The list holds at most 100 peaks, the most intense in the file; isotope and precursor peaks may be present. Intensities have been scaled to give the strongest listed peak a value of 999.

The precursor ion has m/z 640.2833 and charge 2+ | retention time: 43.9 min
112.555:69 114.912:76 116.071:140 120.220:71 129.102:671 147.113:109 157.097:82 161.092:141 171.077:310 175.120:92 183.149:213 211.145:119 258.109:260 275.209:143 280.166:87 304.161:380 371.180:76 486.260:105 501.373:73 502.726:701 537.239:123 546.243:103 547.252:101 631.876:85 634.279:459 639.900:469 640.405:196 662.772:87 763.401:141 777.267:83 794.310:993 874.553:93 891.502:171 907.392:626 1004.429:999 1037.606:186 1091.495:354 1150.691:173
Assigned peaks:
mz,ion
175.12,y1+
304.16,y2+
634.28,y5+
794.31,y6+
907.39,y7+
502.73,y8++
546.24,y9++
486.26,b5+
537.24,y9-H2O++
171.08,b2-H2O+
258.11,b3-H2O+
161.09,a2+
183.15,internal PL-CO
211.15,internal PL
Shortlist:
1) STSPLC[+57.0215]SQDER - firm
PTMs: carbamidomethylation on C6 | Mass error: +0.8 ppm | Explained intensity: 49% | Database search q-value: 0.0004 | Measured neutral mass: 1278.552 Da | Order not fixed by the main ion series: S1-T2, S7-D9

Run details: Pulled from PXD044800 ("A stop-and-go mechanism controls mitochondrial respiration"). Species: Saccharomyces cerevisiae. The study asks how assembly of respiratory complex IV and ATP synthase (complex V) is coordinated in yeast mitochondria, identifying the protein Mra1 as a brake on complex IV assembly. Mitochondria from wild-type and knockout yeast were analysed by complexome profiling (blue-native gel slices) and by differential label-free proteomics of triplicate mitochondrial preparations. Sample details: material: mitochondria. Proteolysis was carried out with trypsin. Measured on Orbitrap Exploris 480.